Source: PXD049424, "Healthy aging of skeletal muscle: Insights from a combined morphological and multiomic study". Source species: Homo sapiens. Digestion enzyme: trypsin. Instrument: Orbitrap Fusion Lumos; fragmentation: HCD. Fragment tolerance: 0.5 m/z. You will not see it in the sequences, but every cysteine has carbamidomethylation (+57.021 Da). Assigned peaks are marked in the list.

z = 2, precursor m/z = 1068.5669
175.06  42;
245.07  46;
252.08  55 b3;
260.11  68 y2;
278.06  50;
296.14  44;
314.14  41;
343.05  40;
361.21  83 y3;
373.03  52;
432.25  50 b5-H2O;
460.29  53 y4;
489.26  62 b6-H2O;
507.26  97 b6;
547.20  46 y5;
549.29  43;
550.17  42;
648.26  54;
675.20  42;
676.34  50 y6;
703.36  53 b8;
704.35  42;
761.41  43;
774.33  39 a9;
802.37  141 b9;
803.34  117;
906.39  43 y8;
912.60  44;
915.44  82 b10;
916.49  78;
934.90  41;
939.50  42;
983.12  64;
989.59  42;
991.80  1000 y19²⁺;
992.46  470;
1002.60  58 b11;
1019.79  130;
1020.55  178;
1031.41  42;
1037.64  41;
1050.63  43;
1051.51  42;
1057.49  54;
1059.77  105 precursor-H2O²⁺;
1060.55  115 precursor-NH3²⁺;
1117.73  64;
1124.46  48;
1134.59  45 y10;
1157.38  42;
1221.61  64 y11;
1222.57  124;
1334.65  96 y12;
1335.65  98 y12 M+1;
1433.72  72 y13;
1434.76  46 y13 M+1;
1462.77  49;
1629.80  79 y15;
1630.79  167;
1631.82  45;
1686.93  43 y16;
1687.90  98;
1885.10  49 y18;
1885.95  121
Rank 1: PGPPTGPVVISDITEESVTLK (probable)
Calculated mass: 2135.1362 Da
Error: -7.9 ppm
Explained intensity: 50%
Backbone bonds with an ion: 14 of 20
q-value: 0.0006
From protein: Titin (TTN, Q8WZ42)
Protein positions: 27497-27517
Organism: Homo sapiens
Neutral mass: 2135.119 Da